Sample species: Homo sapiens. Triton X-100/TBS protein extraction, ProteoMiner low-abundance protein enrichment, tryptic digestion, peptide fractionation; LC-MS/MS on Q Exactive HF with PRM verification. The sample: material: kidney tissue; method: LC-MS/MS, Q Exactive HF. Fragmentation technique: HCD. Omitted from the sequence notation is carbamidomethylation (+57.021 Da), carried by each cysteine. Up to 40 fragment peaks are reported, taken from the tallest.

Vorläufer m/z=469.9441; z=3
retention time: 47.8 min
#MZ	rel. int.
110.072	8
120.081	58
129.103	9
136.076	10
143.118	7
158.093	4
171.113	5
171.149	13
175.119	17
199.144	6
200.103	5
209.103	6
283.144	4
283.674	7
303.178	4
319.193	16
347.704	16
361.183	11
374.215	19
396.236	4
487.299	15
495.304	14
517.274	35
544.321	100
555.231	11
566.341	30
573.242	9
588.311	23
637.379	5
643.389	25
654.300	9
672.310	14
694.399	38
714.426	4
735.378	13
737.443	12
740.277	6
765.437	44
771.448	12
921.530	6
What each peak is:
175.12: y1 +R
303.18: y2 +Q
374.22: y3 +A
487.30: y4 +L
544.32: y5 +G
643.39: y6 +V
714.43: y7 +A
771.45: y8 +G
396.24: b3 +[Carbamyl]-RPV
495.30: b4 +V
566.34: b5 +A
283.67: b5^2+
637.38: b6 +A
319.19: b6^2+
694.40: b7 +G
347.70: b7^2+
765.44: b8 +A
921.53: b10 +VG
158.09: y1-NH3
737.44: a8
143.12: int. VA-CO
171.11: int. VA
171.15: int. VV-CO
199.14: int. VV
200.10: int. AQ
Peptide candidates:
* [Carbamyl]-RPVVAAGAVGLAQR, probability 0.99
Mods: carbamylation on the N-terminus
Theoretical neutral mass: 1406.8106 Da
Backbone bonds with an ion: 11 of 13
Source protein: Medium-chain specific acyl-CoA dehydrogenase, mitochondrial (ACADM, P11310)
Residues: 281-294
Precursor neutral mass: 1406.810 Da
Residues the ladder does not order: R1-V3